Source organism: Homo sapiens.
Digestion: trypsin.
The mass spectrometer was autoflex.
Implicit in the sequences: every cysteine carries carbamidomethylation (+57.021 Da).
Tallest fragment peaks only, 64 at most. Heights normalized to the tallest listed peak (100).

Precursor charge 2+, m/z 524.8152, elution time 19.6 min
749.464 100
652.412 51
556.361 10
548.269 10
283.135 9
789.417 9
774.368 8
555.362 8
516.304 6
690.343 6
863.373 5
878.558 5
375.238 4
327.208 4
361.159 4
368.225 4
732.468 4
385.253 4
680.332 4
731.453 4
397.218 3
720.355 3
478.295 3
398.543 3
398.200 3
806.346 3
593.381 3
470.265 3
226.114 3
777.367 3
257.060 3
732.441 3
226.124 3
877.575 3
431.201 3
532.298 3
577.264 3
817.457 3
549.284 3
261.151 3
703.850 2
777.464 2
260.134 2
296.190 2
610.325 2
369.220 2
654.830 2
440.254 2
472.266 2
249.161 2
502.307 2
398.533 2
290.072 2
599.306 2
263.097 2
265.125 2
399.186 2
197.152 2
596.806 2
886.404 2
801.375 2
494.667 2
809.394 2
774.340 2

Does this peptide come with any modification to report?
Nope.

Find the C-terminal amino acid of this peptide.
Arginine [R].

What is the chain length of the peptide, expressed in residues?
Its length is 10 residues.

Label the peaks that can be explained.
y(3) +LPR 385.253 | y(5) +GL 555.362 | y(6) +P 652.412 | y(7) +P 749.464 | y(7)++ 375.238 | y(8) +K 877.575 | b(4) 397.218 | b(8) 777.464 | y(3)-NH3 368.225 | y(7)-NH3 732.441 | b(3)-NH3 283.135 | parent-NH3++ 516.304

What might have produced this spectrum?
  GNKPPGLLPR | 99%